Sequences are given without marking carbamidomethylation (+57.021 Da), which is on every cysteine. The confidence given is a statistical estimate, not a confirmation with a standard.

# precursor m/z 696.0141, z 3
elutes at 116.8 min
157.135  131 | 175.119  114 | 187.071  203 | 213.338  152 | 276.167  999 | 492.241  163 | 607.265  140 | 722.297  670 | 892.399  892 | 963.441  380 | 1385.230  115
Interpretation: ADAPQELLTALAGLDDTDTR 90%
PTMs: none
Molecular formula: C87H144N24O35
Explained intensity: 90%
Annotation:
- y1, 175.119
- y2, 276.167
- y4, 492.241
- y5, 607.265
- y6, 722.297
- y8, 892.399
- y9, 963.441
- b2, 187.071

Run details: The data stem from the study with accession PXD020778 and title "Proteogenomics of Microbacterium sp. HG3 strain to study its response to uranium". Species sampled: Microbacterium sp. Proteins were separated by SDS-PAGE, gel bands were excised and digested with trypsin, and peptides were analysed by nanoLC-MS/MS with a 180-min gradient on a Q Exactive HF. Digestion of the proteins employed trypsin. Measured on Q Exactive HF.